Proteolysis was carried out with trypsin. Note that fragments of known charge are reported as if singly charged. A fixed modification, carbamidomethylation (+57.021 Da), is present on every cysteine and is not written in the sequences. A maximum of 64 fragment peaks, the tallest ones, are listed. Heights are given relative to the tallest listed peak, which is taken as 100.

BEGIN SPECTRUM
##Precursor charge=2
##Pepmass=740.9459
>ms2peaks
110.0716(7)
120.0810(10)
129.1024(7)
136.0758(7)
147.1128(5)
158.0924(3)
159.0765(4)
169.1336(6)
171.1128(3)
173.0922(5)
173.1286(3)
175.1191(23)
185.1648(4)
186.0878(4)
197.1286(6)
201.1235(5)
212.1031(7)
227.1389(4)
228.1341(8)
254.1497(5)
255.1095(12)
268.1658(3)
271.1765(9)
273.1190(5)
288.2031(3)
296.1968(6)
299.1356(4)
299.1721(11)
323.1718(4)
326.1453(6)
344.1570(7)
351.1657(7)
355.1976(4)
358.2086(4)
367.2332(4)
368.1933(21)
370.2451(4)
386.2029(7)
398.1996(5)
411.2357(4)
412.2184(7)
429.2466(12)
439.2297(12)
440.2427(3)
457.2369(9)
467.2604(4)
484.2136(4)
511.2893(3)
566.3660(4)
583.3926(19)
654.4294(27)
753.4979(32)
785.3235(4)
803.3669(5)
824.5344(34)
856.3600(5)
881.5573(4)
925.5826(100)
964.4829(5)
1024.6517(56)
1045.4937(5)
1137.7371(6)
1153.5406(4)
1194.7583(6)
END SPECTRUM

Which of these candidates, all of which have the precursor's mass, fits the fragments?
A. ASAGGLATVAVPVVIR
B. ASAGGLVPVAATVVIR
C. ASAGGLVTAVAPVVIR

Option C: ASAGGLVTAVAPVVIR. For the b and y ions, the match counts are 10 for A, 9 for B and 13 for C.

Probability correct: 0.99
Ions assigned:
* 175.1191 = y1
* 288.2031 = y2
* 583.3926 = y5
* 654.4294 = y6
* 753.4979 = y7
* 824.5344 = y8
* 925.5826 = y9
* 1024.6517 = y10
* 1137.7371 = y11
* 1194.7583 = y12
* 159.0765 = b2
* 344.1570 = b5
* 457.2369 = b6
* 158.0924 = y1-NH3
* 271.1765 = y2-NH3
* 370.2451 = y3-NH3
* 566.3660 = y5-NH3
* 212.1031 = b3-H2O
* 326.1453 = b5-H2O
* 439.2297 = b6-H2O
* 429.2466 = a6
* 169.1336 = int PV-CO
* 171.1128 = int GL
* 173.0922 = int TA
* 173.1286 = int VT-CO
* 186.0878 = int AGG
* 197.1286 = int PV
* 201.1235 = int VT
* 228.1341 = int GGL
* 268.1658 = int VAP
* 273.1190 = int SAGG
* 296.1968 = int PVV
* 299.1721 = int AGGL
* 367.2332 = int VAPV